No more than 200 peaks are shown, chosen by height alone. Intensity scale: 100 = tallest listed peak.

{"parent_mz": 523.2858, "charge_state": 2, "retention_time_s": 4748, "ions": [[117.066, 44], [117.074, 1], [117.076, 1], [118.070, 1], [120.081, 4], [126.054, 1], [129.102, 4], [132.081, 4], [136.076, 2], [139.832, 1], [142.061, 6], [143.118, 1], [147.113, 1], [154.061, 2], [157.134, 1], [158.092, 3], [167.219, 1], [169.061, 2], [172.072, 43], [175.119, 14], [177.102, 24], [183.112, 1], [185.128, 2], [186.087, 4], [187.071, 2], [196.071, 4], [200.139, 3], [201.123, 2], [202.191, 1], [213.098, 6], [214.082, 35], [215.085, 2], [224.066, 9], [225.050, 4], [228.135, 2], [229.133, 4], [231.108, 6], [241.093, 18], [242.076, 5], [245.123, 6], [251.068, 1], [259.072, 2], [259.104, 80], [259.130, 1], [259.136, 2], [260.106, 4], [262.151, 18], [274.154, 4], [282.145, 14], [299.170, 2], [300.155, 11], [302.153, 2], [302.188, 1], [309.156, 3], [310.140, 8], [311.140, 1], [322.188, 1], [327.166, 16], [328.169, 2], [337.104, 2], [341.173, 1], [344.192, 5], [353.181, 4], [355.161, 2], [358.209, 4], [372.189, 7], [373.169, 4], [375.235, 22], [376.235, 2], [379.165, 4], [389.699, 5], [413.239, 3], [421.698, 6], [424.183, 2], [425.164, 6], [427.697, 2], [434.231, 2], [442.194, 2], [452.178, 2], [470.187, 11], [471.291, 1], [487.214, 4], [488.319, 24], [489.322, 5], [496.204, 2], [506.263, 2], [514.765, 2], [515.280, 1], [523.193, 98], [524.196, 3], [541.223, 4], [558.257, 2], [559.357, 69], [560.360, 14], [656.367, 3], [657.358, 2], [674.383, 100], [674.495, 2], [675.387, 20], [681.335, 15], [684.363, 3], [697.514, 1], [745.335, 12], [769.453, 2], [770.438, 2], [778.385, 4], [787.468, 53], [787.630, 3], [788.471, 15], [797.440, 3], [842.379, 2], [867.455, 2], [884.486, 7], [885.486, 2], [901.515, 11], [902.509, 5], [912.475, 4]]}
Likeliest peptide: (cam)-SNIDALLSR
Match confidence: moderate
Neutral mass: 1044.557 Da
Marked peaks:
| m/z | ion |
|---|---|
| 117.066 | a1 |
| 118.070 | a1 isotope |
| 157.134 | internal AL-CO |
| 158.092 | y1-NH3 |
| 175.119 | y1 |
| 183.112 | internal LS-H2O |
| 185.128 | internal AL |
| 187.071 | internal DA |
| 200.139 | internal NI-CO |
| 201.123 | internal LS |
| 228.135 | internal NI |
| 231.108 | a2 |
| 241.093 | b2-H2O |
| 242.076 | b2-NH3 |
| 245.123 | y2-NH3 |
| 259.104 | b2 |
| 260.106 | b2 isotope |
| 262.151 | y2 |
| 300.155 | internal IDA |
| 344.192 | a3 |
| 355.161 | b3-NH3 |
| 358.209 | y3-NH3 |
| 372.189 | b3 |
| 375.235 | y3 |
| 376.235 | y3 isotope |
| 413.239 | internal IDAL |
| 470.187 | b4-NH3 |
| 471.291 | y4-NH3 |
| 487.214 | b4 |
| 488.319 | y4 |
| 489.322 | y4 isotope |
| 541.223 | b5-NH3 |
| 558.257 | b5 |
| 559.357 | y5 |
| 560.360 | y5 isotope |
| 656.367 | y6-H2O |
| 657.358 | y6-NH3 |
| 674.383 | y6 |
| 675.387 | y6 isotope |
| 769.453 | y7-H2O |
| 770.438 | y7-NH3 |
| 787.468 | y7 |
| 788.471 | y7 isotope |
| 884.486 | y8-NH3 |
| 885.486 | y8-NH3 isotope |
| 901.515 | y8 |

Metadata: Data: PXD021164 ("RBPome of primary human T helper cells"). Taxon: Homo sapiens. Proteolysis was carried out with trypsin. The fragmentation method was HCD, and the measurements were made on Q Exactive HF.